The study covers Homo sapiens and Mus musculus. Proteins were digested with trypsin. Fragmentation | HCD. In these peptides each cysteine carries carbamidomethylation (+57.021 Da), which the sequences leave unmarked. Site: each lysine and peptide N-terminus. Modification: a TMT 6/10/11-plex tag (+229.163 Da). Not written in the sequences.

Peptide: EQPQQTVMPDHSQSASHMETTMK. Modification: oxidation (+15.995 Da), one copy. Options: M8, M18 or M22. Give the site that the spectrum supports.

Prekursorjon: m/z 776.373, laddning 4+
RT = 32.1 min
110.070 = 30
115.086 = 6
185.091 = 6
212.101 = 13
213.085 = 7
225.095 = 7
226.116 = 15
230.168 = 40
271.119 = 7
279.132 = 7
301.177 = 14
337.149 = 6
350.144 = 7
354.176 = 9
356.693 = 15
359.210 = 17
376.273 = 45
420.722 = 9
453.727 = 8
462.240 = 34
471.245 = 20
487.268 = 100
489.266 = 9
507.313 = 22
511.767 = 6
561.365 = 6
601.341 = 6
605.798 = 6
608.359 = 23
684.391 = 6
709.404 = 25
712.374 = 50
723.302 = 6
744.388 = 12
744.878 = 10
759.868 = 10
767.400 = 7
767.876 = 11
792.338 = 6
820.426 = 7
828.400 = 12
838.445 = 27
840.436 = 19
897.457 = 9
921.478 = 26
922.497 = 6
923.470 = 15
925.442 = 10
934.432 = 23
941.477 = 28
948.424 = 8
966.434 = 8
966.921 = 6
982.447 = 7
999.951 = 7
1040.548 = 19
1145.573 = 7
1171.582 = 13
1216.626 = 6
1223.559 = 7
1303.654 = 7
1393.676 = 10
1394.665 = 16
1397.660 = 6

For y3 at 608.359, y4 at 709.404 and y5 at 838.445, M18 gives a match and placement on M22 gives none. M18 fits y15(2+) at 966.434 and b8 at 1171.582; the alternative, M8, fails to. The modification lies on M18, hence EQPQQTVMPDHSQSASHM(+15.99)ETTMK.

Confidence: almost certain
Assignments:
b2	487.27
b4	712.37
y1	376.27
cleaved tag	230.17
imm. H	110.07
b6	941.48
y5	838.45
y6-CH4SO	921.48
y4	709.40
y15-CH4SO(2+)	934.43
y3	608.36
y2	507.31
b5	840.44
b7	1040.55
b1	359.21
internal QP	226.12
b6-H2O	923.47
b8	1171.58
internal QPQ	354.18
y15(2+)	966.43
b16-NH3(2+)	982.45
internal PDH	350.14
y5-H2O	820.43
internal HS	225.10
y8-CH4SO	1145.57
internal PD	213.09
internal PD-CO	185.09